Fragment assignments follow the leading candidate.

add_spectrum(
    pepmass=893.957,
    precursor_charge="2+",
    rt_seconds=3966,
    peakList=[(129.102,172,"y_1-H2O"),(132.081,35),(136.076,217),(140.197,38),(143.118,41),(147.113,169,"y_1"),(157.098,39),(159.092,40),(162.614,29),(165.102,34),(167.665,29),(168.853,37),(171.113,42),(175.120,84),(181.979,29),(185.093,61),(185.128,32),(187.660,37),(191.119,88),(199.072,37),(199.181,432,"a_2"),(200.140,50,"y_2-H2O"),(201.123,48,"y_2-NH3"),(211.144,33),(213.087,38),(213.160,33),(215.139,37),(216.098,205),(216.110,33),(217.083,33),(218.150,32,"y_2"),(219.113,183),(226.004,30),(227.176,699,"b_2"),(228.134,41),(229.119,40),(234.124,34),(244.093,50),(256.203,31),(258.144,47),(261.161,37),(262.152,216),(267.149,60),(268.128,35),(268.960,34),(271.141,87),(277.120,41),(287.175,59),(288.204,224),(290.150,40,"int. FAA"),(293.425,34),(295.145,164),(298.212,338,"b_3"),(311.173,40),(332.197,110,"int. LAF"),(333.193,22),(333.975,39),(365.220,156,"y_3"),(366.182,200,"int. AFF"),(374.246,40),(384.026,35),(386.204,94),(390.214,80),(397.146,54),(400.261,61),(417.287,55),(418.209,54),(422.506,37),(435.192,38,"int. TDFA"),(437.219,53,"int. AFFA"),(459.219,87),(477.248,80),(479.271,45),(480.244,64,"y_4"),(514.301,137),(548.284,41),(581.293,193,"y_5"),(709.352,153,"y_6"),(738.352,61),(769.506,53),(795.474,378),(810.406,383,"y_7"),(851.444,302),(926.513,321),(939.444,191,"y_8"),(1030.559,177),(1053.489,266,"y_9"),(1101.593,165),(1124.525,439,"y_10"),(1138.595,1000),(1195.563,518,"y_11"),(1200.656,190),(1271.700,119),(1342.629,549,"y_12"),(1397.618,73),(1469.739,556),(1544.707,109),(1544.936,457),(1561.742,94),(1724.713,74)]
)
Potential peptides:
  LLAFFAANETQTDFAK (near certain, 99%)
Modifications: none
Molecular formula: C83H123N19O25
Calculated mass: 1785.8938 Da
Explained intensity: 40%
Neutral mass: 1785.899 Da
Residues the ladder does not order: none

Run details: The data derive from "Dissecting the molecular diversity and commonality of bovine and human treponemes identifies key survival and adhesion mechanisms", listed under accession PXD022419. Sample details: organism: Treponema phagedenis; material: cell pellet. The protease here was trypsin. Analysis was carried out on Q Exactive.